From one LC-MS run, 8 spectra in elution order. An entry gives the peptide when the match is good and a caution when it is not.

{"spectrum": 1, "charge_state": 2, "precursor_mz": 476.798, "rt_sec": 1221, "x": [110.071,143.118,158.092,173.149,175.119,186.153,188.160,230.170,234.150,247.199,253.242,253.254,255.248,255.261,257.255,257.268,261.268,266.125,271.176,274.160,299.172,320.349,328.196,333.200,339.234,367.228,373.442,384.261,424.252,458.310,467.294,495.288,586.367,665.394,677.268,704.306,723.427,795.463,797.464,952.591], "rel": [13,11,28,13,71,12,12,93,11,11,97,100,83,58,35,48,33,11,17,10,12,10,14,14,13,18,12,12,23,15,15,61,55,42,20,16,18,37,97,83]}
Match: [TMT6plex]-HGALGLR
Estimated confidence: medium, 70%
Also possible: anything else [very low, 30%]
Assigned peaks: 110.071: immonium H; 158.092: y1-NH3; 175.119: y1; 230.170: intact tag; 271.176: y2-NH3; 299.172: GALG internal; 328.196: y3-NH3; 333.200: b5++; 339.234: a1; 367.228: b1; 424.252: b2; 458.310: y4; 467.294: a3; 495.288: b3; 586.367: y6; 665.394: b5; 952.591: precursor

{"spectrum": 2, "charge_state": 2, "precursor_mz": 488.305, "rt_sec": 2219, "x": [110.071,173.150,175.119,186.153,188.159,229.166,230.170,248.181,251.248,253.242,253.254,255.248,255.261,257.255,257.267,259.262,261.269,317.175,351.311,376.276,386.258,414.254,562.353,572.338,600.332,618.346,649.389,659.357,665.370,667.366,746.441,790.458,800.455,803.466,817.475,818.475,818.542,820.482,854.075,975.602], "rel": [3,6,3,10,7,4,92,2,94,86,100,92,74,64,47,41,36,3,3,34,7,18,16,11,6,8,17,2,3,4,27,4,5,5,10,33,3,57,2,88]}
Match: no reliable match

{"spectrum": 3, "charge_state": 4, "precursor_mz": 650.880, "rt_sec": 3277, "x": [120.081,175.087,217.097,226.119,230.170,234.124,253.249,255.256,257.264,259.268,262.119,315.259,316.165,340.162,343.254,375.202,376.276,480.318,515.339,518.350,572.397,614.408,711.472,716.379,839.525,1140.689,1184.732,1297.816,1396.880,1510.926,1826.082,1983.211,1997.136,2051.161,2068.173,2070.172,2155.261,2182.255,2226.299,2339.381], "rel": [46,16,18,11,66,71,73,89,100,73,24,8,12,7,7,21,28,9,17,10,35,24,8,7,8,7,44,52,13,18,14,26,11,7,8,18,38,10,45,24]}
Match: unassigned

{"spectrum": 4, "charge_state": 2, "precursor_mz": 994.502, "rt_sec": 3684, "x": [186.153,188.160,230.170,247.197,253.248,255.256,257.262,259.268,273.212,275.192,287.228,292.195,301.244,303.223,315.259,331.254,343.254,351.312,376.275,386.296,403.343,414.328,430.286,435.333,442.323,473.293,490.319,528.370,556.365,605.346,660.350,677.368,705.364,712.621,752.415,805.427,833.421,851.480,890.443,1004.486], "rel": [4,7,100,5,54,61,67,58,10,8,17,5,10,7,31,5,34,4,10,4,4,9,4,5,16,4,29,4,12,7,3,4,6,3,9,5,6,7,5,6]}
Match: unidentified

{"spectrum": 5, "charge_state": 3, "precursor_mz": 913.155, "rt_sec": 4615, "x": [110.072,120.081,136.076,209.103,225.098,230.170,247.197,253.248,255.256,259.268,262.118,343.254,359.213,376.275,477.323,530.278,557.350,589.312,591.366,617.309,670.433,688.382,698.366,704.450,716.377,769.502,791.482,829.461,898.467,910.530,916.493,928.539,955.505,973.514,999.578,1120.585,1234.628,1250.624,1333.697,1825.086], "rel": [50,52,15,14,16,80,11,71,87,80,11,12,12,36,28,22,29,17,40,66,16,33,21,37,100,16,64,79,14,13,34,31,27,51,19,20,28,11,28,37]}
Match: no reliable match

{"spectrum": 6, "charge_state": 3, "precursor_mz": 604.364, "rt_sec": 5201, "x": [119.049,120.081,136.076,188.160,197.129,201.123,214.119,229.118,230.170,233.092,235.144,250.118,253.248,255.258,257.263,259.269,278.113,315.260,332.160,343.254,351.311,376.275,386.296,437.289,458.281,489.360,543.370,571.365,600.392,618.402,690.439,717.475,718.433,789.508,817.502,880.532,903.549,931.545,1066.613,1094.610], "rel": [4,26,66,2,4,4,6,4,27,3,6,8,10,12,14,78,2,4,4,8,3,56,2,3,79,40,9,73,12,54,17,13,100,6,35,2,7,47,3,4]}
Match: [TMT6plex]-SAVLPYAYDLLK[TMT6plex]
Estimated confidence: medium, 75%
Also possible: anything else [very low, 25%]
Assigned peaks: 136.076: immonium Y; 230.170: intact tag; 332.160: PYA internal; 376.275: y1; 489.360: y2; 600.392: b4; 717.475: y4; 880.532: y5; 903.549: a7; 931.545: b7; 1066.613: a8; 1094.610: b8

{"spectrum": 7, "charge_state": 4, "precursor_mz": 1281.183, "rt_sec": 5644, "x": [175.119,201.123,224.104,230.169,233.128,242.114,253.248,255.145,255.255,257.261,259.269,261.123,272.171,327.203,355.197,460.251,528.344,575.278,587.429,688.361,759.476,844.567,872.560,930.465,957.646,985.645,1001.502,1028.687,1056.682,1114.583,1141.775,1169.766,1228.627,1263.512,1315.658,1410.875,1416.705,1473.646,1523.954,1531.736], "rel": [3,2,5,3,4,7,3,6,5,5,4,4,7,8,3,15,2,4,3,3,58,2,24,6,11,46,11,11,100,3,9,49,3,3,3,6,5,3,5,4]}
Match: unassigned

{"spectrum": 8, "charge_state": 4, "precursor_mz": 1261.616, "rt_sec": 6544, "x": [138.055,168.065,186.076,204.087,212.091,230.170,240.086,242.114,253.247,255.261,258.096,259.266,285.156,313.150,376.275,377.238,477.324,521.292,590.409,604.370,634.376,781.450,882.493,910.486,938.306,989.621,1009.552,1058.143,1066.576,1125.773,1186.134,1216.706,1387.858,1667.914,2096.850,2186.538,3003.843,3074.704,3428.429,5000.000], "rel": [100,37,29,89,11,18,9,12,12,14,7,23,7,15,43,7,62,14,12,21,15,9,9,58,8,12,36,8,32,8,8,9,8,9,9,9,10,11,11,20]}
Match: unidentified

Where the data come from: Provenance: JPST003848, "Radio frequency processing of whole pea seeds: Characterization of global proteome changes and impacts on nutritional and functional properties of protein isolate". Sample: Lathyrus oleraceus subsp. oleraceus. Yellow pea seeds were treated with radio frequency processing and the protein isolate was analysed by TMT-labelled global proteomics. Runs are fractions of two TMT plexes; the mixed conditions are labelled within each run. The sample: material: seed protein isolate. The peptides result from digestion with trypsin. Tandem mass spectra were obtained on Q Exactive.